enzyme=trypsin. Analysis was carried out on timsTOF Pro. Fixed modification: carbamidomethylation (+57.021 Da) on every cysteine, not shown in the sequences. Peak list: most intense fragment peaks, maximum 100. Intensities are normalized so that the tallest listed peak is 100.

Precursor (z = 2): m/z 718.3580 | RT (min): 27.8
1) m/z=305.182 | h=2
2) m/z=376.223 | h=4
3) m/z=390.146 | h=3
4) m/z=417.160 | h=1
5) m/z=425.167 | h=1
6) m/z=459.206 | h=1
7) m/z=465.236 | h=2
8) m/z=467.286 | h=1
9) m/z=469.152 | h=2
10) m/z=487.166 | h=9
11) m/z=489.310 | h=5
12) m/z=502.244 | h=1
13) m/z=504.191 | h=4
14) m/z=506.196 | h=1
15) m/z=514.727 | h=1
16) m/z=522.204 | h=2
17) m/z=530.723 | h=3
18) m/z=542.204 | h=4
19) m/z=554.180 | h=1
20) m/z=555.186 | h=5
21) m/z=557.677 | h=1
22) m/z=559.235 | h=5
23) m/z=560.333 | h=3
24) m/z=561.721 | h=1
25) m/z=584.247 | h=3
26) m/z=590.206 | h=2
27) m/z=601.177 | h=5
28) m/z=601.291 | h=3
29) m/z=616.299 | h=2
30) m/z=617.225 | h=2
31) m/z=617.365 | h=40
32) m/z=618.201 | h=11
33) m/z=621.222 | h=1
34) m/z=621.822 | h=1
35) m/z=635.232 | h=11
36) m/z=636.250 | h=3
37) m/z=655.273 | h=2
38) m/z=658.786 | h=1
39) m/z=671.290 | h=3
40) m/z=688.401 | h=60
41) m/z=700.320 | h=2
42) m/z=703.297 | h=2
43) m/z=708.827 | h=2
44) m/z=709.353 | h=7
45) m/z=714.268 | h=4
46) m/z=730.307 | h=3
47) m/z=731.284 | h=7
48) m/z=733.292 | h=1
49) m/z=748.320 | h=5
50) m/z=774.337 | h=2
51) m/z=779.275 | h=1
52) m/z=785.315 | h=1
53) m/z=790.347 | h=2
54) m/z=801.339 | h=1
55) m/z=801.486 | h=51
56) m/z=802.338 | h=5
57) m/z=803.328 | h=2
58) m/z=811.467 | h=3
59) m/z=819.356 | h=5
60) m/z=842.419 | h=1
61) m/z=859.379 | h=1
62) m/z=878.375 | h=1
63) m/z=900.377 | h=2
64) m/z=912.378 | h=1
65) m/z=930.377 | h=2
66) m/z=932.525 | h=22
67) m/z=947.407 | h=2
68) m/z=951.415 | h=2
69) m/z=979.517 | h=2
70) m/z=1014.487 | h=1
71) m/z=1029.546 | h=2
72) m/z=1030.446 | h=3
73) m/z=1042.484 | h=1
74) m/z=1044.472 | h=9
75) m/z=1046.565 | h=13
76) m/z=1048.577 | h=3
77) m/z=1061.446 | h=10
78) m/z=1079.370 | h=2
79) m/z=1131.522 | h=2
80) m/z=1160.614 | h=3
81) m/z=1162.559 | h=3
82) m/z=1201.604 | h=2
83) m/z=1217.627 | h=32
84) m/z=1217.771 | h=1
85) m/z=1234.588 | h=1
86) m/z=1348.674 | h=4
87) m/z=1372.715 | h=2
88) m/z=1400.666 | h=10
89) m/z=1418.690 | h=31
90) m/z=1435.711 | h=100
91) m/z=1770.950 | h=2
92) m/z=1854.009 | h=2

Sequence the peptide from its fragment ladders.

The neutral mass of the precursor (m/z 718.3580, 2+) is 1434.701 Da.

y ladder (C-terminus first), start = water + proton (19.018):
y(n) 305.182: +286.164 = an open gap
y(n) 376.223: +71.041 = A
y(n) 489.310: +113.087 = L/I
y(n) 560.333: +71.023 = A
y(n) 617.365: +57.032 = G
y(n) 688.401: +71.036 = A
y(n) 801.486: +113.085 = L/I
y(n) 932.525: +131.039 = M
y(n) 1046.565: +114.040 = N
y(n) 1160.614: +114.049 = N
y(n) 1217.627: +57.013 = G
y(n) 1348.674: +131.047 = M
Subtracting the last y ion from MH+: 87.03 = S

Starting from a proton (1.007), the b series reads from the N-terminus:
b(n) 390.146: +389.139 = an open gap
b(n) 504.191: +114.045 = N
b(n) 635.232: +131.041 = M
b(n) 748.320: +113.088 = L/I
b(n) 819.356: +71.036 = A
b(n) 947.407: +128.051 = a gap, perhaps Q, or A + G
b(n) 1131.522: +184.115 = a gap, perhaps A + L/I
Subtracting water and the last b ion from MH+: 286.18 = an open gap

Combined: SMGNNMLAGALA[286.164]. These steps give only the mass of each gap. Leu and Ile weigh the same, so both are written L.

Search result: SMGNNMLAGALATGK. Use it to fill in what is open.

The gap of 286.164 is TGK, calculated 286.164.
Peptide mass: 1434.696 Da (calculated).

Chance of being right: 99%
What each peak is: y(3) = 305.182, y(4) = 376.223, b(4) = 390.146, internal-MGNN = 417.160, b(5)-NH3 = 487.166, y(5) = 489.310, b(5) = 504.191, y(6) = 560.333, b(6)-H2O = 617.225, y(7) = 617.365, b(6)-NH3 = 618.201, b(6) = 635.232, y(8) = 688.401, prec-H2O(2+) = 709.353, b(7)-H2O = 730.307, b(7)-NH3 = 731.284, b(7) = 748.320, b(8)-H2O = 801.339, y(9) = 801.486, b(8)-NH3 = 802.338, b(8) = 819.356, b(10)-NH3 = 930.377, y(10) = 932.525, b(10) = 947.407, y(11)-NH3 = 1029.546, b(11)-H2O = 1042.484, y(11) = 1046.565, b(12) = 1131.522, y(12) = 1160.614, y(13) = 1217.627, y(14) = 1348.674, prec = 1435.711